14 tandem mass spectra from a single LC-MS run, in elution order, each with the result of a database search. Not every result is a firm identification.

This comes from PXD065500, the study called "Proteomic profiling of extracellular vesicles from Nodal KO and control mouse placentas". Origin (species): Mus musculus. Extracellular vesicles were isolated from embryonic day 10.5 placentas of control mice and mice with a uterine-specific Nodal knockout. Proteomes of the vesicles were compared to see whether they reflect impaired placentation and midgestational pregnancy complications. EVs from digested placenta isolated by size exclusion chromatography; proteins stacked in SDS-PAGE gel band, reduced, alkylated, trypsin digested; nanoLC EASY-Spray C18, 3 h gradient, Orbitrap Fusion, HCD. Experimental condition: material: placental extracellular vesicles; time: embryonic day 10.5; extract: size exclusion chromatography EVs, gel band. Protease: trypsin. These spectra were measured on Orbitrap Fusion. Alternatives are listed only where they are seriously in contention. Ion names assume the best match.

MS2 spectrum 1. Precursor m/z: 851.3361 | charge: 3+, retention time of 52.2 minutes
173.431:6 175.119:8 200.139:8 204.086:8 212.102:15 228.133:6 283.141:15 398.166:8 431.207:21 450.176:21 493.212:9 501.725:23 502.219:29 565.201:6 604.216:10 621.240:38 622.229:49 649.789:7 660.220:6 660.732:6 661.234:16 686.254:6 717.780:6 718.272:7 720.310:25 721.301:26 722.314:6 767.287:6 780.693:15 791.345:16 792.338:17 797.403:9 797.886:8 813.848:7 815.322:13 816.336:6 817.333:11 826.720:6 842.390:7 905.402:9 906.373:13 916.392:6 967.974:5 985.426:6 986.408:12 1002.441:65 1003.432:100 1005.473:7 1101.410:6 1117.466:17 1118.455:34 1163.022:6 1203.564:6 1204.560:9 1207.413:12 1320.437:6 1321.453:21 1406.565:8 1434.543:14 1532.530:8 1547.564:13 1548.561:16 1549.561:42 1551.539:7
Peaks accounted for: 175.119 y1 | 450.176 y3 | 565.201 y4 | 622.229 y5 | 721.301 y6 | 792.338 y7 | 906.373 y8 | 1003.432 y9 | 502.219 y9(2+) | 1118.455 y10 | 431.207 b3 | 817.333 b6 | 1207.413 b9 | 604.216 b9(2+) | 1321.453 b10 | 661.234 b10(2+) | 1434.543 b11 | 717.780 b11(2+) | 1549.561 b12 | 986.408 y9-NH3 | 1101.410 y10-NH3 | 1532.530 b12-NH3 | 815.322 b13-NH3(2+) | 1406.565 a11 | 200.139 internal NI-CO | 212.102 internal PN | 228.133 internal NI | 283.141 internal PNA | 398.166 internal DPNA | 718.272 b11(2+) M+1 | 722.314 y6 M+1
First choice: LC[+58.0055]RPC[+58.0055]QC[+58.0055]NDNIDPNAVGN[+0.9840]C[+58.0055]NR [medium, 75%] / LC[+58.0055]RPC[+58.0055]QC[+58.0055]NDNIDPN[+0.9840]AVGNC[+58.0055]NR [very low, 10%]
The site of the modification is ambiguous.
Protein: Laminin subunit gamma-1 (Lamc1, P02468)
Position in protein: 822-842
Taxon: Mus musculus

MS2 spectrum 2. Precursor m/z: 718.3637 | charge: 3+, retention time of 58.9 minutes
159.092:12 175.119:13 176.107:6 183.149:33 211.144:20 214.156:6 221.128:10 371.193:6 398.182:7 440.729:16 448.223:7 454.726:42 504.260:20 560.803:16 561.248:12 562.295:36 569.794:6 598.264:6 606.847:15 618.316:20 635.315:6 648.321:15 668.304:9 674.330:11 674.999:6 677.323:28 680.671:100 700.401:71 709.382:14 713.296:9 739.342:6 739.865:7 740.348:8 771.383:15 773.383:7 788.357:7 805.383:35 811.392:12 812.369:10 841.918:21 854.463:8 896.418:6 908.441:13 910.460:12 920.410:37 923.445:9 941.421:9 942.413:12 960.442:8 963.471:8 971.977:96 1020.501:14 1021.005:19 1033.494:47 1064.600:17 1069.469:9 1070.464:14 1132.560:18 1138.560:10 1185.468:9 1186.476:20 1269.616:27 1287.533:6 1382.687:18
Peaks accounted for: 175.119 y1 | 562.295 y5 | 677.323 y6 | 805.383 y7 | 920.410 y8 | 1033.494 y9 | 1132.560 y10 | 1269.616 y11 | 635.315 y11(2+) | 1382.687 y12 | 773.383 y13(2+) | 841.918 y14(2+) | 923.445 y15(2+) | 971.977 y16(2+) | 648.321 y16(3+) | 1020.501 y17(2+) | 680.671 y17(3+) | 211.144 b2 | 771.383 b6 | 560.803 b9(2+) | 788.357 y7-NH3 | 963.471 y16-NH3(2+) | 183.149 a2 | 398.182 internal PYH | 561.248 internal PYHY | 674.330 internal PYHYI | 811.392 internal PYHYIH | 1021.005 y17(2+) M+1
First choice: IPPYHYIHVLDQN(+0.98)SNVSR [fairly high, 90%]
Bonds covered: 14 of 17
Protein: Major vault protein (Mvp, Q9EQK5)
Position in protein: 10-27
Taxon: Mus musculus

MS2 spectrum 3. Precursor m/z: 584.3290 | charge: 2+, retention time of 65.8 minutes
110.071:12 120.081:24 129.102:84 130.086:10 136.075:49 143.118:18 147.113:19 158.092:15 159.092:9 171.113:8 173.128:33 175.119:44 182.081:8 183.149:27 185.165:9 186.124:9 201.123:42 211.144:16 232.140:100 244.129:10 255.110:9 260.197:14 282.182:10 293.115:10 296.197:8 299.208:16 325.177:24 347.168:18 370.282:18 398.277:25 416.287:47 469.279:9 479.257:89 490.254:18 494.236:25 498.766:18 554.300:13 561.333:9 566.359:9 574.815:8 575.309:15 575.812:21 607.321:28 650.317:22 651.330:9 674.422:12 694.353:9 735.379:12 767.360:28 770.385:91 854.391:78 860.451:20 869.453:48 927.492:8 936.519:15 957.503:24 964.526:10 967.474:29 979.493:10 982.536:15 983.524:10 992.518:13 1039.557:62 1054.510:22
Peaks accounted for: 175.119 y1 | 232.140 y2 | 347.168 y3 | 494.236 y4 | 607.321 y5 | 770.385 y6 | 869.453 y7 | 982.536 y8 | 1039.557 y9 | 186.124 b2 | 299.208 b3 | 398.277 b4 | 674.422 b6 | 936.519 b8 | 158.092 y1-NH3 | 282.182 b3-NH3 | 370.282 a4 | 575.812 p-NH3(2+) | 143.118 internal GL-CO | 171.113 internal GL | 120.081 imm. F | 136.075 imm. Y | 983.524 y8 M+1
First choice: KGLVYIFN(+0.98)GR [high, 99%]
Bonds covered: 9 of 9
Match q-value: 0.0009
Protein: Integrin alpha-V (Itgav, P43406)
Position in protein: 400-409
Taxon: Mus musculus

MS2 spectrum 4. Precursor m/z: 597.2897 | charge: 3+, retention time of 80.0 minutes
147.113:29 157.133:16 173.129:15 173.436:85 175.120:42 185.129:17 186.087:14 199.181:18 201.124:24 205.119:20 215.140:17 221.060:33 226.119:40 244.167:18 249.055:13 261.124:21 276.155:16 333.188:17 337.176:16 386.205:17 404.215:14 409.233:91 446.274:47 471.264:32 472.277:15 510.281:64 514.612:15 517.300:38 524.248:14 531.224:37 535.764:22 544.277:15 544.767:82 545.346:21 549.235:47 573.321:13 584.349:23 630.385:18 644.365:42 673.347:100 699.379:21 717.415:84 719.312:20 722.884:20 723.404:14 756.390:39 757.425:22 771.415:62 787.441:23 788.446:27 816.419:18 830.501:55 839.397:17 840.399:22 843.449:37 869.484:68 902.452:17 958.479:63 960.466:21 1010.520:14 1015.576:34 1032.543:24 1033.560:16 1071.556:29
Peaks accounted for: 175.120 y1 | 409.233 y3 | 205.119 y3(2+) | 510.281 y4 | 673.347 y5 | 337.176 y5(2+) | 843.449 y7 | 958.479 y8 | 1071.556 y9 | 722.884 y12(2+) | 771.415 y13(2+) | 514.612 y13(3+) | 249.055 b2 | 719.312 b6 | 221.060 a2 | 471.264 internal PPYI | 584.349 internal PPYIL | 699.379 internal PPYILN[+0.9840]
First choice: C[+58.0055]SPPYILN[+0.9840]GIYTPHR [low, 40%]

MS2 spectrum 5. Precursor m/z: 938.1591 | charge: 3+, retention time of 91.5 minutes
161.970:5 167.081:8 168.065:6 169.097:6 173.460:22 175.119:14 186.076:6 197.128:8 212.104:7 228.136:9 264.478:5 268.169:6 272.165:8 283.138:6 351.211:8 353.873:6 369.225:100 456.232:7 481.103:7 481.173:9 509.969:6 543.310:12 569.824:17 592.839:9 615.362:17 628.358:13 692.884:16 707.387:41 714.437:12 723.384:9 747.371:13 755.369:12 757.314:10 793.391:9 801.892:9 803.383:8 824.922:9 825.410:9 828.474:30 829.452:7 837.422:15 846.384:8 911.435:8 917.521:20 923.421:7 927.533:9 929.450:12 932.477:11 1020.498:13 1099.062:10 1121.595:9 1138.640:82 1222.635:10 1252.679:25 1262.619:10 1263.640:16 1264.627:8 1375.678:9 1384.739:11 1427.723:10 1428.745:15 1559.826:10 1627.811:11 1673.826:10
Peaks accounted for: 175.119 y1 | 369.225 y3 | 615.362 y5 | 714.437 y6 | 828.474 y7 | 927.533 y8 | 1138.640 y10 | 569.824 y10(2+) | 1252.679 y11 | 1673.826 b15 | 837.422 b15(2+) | 1099.062 b20(2+) | 351.211 y3-H2O | 169.097 internal PA | 197.128 internal VP | 212.104 internal NP | 268.169 internal PAV
First choice: NRDLHVPIPAVAEM(+15.99)NPNVNVFVPPR selected as M+1 [low, 45%] / N(+0.98)RDLHVPIPAVAEM(+15.99)NPNVNVFVPPR [very low, 35%]
The extra dalton could be deamidation or an isotope peak.

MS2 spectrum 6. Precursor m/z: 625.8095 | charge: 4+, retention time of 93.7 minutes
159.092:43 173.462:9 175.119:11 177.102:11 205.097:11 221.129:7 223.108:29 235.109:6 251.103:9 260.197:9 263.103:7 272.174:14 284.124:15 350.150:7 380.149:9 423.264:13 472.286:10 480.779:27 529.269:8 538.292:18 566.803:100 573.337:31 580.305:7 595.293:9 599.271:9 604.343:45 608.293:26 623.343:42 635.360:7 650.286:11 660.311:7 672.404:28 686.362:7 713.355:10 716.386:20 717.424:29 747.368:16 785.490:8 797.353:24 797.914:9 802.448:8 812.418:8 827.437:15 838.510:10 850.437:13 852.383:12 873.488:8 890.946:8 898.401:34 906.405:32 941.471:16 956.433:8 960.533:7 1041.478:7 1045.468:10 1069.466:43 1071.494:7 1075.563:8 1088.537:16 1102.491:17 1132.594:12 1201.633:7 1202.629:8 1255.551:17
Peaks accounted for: 175.119 y1 | 604.343 y5 | 717.424 y6 | 423.264 y7(2+) | 960.533 y8 | 480.779 y8(2+) | 1075.563 y9 | 538.292 y9(2+) | 1132.594 y10 | 566.803 y10(2+) | 623.343 y11(2+) | 716.386 y12(2+) | 797.914 y13(2+) | 890.946 y15(2+) | 906.405 b8 | 1069.466 b9 | 1255.551 b10 | 1041.478 a9 | 284.124 internal PGE | 350.150 internal YW | 159.092 imm. W
First choice: KYC[+58.0055]GLPGEYWLGN[+0.9840]DKISQLTR [fairly high, 90%]
Protein: Fibrinogen beta chain (Fgb, Q8K0E8)
Position in protein: 304-324
Taxon: Mus musculus

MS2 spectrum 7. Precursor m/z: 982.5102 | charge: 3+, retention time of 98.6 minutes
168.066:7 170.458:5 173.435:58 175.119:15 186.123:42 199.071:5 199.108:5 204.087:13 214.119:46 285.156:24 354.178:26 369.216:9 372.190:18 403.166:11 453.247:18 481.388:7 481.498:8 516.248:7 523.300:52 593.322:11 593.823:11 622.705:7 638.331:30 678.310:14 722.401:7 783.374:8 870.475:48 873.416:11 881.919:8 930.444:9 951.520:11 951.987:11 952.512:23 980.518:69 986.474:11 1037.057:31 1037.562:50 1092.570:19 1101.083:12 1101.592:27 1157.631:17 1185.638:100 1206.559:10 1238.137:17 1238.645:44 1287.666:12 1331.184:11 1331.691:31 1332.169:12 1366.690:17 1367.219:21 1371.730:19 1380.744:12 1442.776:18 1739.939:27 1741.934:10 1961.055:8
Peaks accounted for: 175.119 y1 | 523.300 y4 | 638.331 y5 | 951.520 y8 | 1185.638 y10 | 593.322 y10(2+) | 1371.730 y12 | 1442.776 y13 | 1739.939 y16 | 870.475 y16(2+) | 980.518 y18(2+) | 1037.057 y19(2+) | 1101.083 y20(2+) | 1157.631 y21(2+) | 1238.137 y22(2+) | 1287.666 y23(2+) | 1331.184 y24(2+) | 1366.690 y25(2+) | 214.119 b2 | 285.156 b3 | 372.190 b4 | 873.416 b8 | 1206.559 b11 | 1092.570 y20-NH3(2+) | 354.178 b4-H2O | 453.247 b5-H2O | 186.123 a2 | 199.108 internal PT | 369.216 internal PTVA | 403.166 internal C[+58.0055]LQ | 516.248 internal C[+58.0055]LQI | 593.823 y10(2+) M+1 | 1037.562 y19(2+) M+1 | 1101.592 y20(2+) M+1 | 1238.645 y22(2+) M+1 | 1331.691 y24(2+) M+1
First choice: NVASVC[+58.0055]LQIGYPTVASVPHSIIN[+0.9840]GYKR [fairly high, 90%]
Protein: Large ribosomal subunit protein uL10 (Rplp0, P14869)
Position in protein: 221-247
Taxon: Mus musculus

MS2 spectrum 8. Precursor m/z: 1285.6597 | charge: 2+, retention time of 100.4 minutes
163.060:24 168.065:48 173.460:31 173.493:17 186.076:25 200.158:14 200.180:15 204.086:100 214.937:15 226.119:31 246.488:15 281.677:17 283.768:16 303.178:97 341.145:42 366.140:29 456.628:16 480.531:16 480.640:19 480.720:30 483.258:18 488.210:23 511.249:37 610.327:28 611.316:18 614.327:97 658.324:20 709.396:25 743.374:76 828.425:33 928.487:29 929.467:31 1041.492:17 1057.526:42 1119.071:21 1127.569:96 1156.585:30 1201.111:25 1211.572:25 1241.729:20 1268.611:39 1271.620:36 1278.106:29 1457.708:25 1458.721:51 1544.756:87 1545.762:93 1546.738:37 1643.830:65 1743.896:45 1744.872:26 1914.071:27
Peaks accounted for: 303.178 y2 | 614.327 y5 | 743.374 y6 | 929.467 y8 | 1057.526 y9 | 1156.585 y10 | 1271.620 y11 | 1457.708 y13 | 1544.756 y14 | 1643.830 y15 | 928.487 y17(2+) | 658.324 b6 | 828.425 b8 | 341.145 internal PQN(+0.98) | 488.210 internal FPQN(+0.98) | 511.249 internal PQN(+0.98)GL | 610.327 internal PQN(+0.98)GLV | 1545.762 y14 M+1
First choice: AVFPQN(+0.98)GLVVSSVDVQSVEPVDQR [low, 40%]

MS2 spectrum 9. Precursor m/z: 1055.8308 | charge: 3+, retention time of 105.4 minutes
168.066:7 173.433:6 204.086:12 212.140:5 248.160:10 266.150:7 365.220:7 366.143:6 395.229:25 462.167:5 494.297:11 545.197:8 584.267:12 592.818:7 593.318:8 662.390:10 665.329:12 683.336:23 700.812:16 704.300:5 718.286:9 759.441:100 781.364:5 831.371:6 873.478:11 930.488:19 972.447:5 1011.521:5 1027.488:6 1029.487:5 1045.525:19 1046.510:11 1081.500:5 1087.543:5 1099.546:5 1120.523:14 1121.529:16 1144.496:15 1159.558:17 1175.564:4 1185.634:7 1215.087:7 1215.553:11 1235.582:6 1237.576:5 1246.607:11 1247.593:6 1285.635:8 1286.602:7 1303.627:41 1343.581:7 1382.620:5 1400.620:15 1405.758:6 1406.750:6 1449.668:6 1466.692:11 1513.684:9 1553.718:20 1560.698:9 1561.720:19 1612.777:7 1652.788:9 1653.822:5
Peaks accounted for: 248.160 y2 | 395.229 y3 | 494.297 y4 | 662.390 y6 | 759.441 y7 | 873.478 y8 | 930.488 y9 | 1045.525 y10 | 1159.558 y11 | 1246.607 y12 | 1303.627 y13 | 1466.692 y14 | 1553.718 y15 | 1652.788 y16 | 584.267 b7 | 683.336 b8 | 1144.496 b12 | 1215.553 b13 | 1343.581 b14 | 1400.620 b15 | 1513.684 b16 | 1612.777 b17 | 1285.635 y13-H2O | 1286.602 y13-NH3 | 1449.668 y14-NH3 | 665.329 b8-H2O | 1382.620 b15-H2O | 266.150 internal PPA | 365.220 internal PPAV | 462.167 internal VC[+58.0055]SN | 1247.593 y12 M+1
First choice: GDSGGPLVC[+58.0055]SNVAQGIVSYGSNN[+0.9840]GNPPAVFTK [fairly high, 90%]
Protein: Cathepsin G (Ctsg, P28293)
Position in protein: 199-230
Taxon: Mus musculus

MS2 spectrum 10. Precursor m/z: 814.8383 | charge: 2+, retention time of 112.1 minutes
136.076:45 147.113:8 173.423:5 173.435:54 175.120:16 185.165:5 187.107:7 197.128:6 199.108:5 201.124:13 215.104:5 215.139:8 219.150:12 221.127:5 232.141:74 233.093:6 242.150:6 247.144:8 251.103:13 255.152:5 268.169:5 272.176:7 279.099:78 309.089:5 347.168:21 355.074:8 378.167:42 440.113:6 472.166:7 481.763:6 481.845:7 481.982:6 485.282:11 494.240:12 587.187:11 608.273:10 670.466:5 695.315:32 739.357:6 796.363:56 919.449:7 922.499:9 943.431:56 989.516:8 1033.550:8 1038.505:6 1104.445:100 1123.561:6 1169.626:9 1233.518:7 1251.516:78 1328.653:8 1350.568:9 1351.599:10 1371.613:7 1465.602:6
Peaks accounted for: 175.120 y1 | 232.141 y2 | 347.168 y3 | 494.240 y4 | 695.315 y6 | 796.363 y7 | 943.431 y8 | 1104.445 y9 | 1251.516 y10 | 1465.602 y12 | 279.099 b2 | 378.167 b3 | 251.103 a2 | 187.107 internal DV-CO | 215.104 internal DV | 219.150 internal VF-CO | 247.144 internal VF | 309.089 internal FC[+58.0055] | 136.076 imm. Y
First choice: YDVFC[+58.0055]FTSNFN[+0.9840]GR [fairly high, 90%]
Protein: Hyaluronan and proteoglycan link protein 1 (Hapln1, Q9QUP5)
Position in protein: 250-262
Taxon: Mus musculus

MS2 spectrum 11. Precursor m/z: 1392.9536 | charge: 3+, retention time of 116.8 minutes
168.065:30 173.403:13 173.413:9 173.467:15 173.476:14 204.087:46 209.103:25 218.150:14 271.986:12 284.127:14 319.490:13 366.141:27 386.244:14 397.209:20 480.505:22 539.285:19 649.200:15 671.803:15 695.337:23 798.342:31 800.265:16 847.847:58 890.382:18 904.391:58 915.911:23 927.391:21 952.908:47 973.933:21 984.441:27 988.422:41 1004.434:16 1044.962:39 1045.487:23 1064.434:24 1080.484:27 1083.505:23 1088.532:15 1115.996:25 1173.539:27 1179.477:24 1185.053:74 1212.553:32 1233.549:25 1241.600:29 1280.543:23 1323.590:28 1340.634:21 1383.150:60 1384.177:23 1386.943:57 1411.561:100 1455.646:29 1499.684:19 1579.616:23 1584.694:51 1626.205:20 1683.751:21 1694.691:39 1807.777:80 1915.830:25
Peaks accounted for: 218.150 y2 | 695.337 y6 | 984.441 y8 | 1083.505 y9 | 1212.553 y10 | 1340.634 y11 | 1455.646 y12 | 1584.694 y13 | 1683.751 y14 | 915.911 y15(2+) | 1185.053 y21(2+) | 1241.600 y22(2+) | 1383.150 y25(2+) | 209.103 b2 | 798.342 b7 | 927.391 b8 | 1064.434 b9 | 1179.477 b10 | 1280.543 b11 | 1411.561 b12 | 1579.616 b14 | 1694.691 b15 | 847.847 b15(2+) | 1807.777 b16 | 904.391 b16(2+) | 952.908 b17(2+) | 988.422 b18(2+) | 1044.962 b19(2+) | 1080.484 b20(2+) | 1115.996 b21(2+) | 1173.539 b22(2+) | 1323.590 y11-NH3 | 1386.943 p-NH3(3+) | 284.127 internal PAD | 397.209 internal PADL | 539.285 internal PAIAAD
First choice: AHC[+58.0055]LSEVEHDTMPADLPAIAADFVEDQEVC[+58.0055]KNYAEAK selected as M+1 [fairly high, 90%]
Protein: Albumin (Alb, P07724)
Position in protein: 311-347
Taxon: Mus musculus

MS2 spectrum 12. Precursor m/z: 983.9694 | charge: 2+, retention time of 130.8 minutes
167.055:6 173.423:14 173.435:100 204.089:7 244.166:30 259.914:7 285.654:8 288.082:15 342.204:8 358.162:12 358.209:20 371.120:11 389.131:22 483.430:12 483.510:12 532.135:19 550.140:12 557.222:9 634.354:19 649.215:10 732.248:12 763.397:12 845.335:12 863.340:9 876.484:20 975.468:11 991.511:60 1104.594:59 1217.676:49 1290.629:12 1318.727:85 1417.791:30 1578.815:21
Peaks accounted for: 244.166 y2 | 358.209 y3 | 634.354 y5 | 763.397 y6 | 876.484 y7 | 991.511 y8 | 1104.594 y9 | 1217.676 y10 | 1318.727 y11 | 1417.791 y12 | 1578.815 y13 | 288.082 b3 | 389.131 b4 | 550.140 b5 | 649.215 b6 | 863.340 b8 | 371.120 b4-H2O | 532.135 b5-H2O | 732.248 b7-H2O | 845.335 b8-H2O | 975.468 p-NH3(2+) | 342.204 internal LLD | 358.162 internal DLE
First choice: N[+0.9840]GDTC[+58.0055]VTLLDLELYNPK [fairly high, 90%]
Protein: Prolow-density lipoprotein receptor-related protein 1 (Lrp1, Q91ZX7)
Position in protein: 311-327
Taxon: Mus musculus

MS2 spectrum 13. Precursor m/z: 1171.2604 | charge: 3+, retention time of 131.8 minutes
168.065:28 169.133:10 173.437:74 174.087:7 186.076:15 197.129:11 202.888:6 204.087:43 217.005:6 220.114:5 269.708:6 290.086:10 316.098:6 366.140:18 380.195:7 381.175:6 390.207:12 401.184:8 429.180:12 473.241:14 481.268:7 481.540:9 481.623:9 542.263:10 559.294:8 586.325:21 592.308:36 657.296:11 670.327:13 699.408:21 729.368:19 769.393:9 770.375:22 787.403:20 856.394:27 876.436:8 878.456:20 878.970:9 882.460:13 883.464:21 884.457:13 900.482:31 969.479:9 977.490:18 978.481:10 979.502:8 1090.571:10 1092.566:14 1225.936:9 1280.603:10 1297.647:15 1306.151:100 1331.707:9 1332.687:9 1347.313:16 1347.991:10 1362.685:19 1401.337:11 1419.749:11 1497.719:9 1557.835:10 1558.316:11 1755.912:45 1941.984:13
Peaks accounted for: 592.308 y5 | 729.368 y6 | 876.436 y7 | 977.490 y8 | 1090.571 y9 | 1331.707 y11 | 878.456 y16(2+) | 1941.984 y18 | 1306.151 y24(2+) | 1362.685 y25(2+) | 787.403 b7 | 900.482 b8 | 1297.647 y24-NH3(2+) | 380.195 b4-H2O | 381.175 b4-NH3 | 657.296 b6-NH3 | 769.393 b7-H2O | 770.375 b7-NH3 | 882.460 b8-H2O | 883.464 b8-NH3 | 174.087 a2 | 1755.912 p(2+) | 169.133 internal PV-CO | 197.129 internal PV | 316.098 internal PC[+58.0055]G | 390.207 internal FEL | 429.180 internal LPC[+58.0055]G | 473.241 internal PVFE | 542.263 internal PC[+58.0055]GII | 586.325 internal PVFEL | 670.327 internal PC[+58.0055]GIIQ | 699.408 internal PVFELL | 878.970 y16(2+) M+1 | 884.457 b8-NH3 M+1 | 978.481 y8 M+1
First choice: NSPVFELLPC[+58.0055]GIIQGEPGAQAQLITFHPSFNK selected as M+1 [fairly high, 90%]
Protein: Aladin (Aaas, P58742)
Position in protein: 435-466
Taxon: Mus musculus

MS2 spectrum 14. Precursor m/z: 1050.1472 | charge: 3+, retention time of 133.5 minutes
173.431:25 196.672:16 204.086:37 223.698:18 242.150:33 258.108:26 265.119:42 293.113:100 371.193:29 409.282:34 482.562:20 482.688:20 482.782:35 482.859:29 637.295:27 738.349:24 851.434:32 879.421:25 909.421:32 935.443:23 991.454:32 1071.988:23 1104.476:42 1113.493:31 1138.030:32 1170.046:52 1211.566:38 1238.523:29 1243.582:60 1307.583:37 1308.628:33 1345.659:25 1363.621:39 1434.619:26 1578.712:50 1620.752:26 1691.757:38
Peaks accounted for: 637.295 y5 | 738.349 y6 | 851.434 y7 | 1620.752 y13 | 991.454 y16(2+) | 1307.583 y21(2+) | 293.113 b2 | 1104.476 y18-NH3(2+) | 265.119 a2 | 371.193 internal ELQ
First choice: YELQEFLQDTC[+58.0055]VEFLENHITTQNM[+15.9949]K selected as M+1 [medium, 75%] / YELQEFLQ[+0.9840]DTC[+58.0055]VEFLENHITTQNM[+15.9949]K [very low, 10%]
The extra dalton could be deamidation or an isotope peak.
Protein: Endothelial protein C receptor (Procr, Q64695)
Position in protein: 180-204
Taxon: Mus musculus